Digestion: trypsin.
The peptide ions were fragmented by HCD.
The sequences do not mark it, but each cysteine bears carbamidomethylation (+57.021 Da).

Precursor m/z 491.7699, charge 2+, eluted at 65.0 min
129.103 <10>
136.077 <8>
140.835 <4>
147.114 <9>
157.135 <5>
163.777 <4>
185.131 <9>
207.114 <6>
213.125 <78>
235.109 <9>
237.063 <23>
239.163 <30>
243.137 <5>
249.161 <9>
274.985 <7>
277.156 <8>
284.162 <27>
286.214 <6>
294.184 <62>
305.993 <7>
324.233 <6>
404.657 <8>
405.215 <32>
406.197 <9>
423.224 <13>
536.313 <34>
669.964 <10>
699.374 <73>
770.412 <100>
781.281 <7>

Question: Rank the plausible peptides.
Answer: [Acetyl]-GIAYIEFK - very high, 99%

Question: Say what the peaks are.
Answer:
129.103: y1-H2O
136.077: immonium Y
147.114: y1
185.131: a2
207.114: internal AY-CO
213.125: b2
235.109: internal AY
243.137: internal IE
277.156: y2-NH3
284.162: b3
294.184: y2
405.215: y3-H2O
406.197: y3-NH3
423.224: y3
536.313: y4
699.374: y5
770.412: y6

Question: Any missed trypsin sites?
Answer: The peptide contains none.

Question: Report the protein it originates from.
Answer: Nucleolin (NCL, P19338), residues 430 to 437.

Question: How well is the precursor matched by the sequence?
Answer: The expected m/z is 491.7658, making the error +8.2 ppm.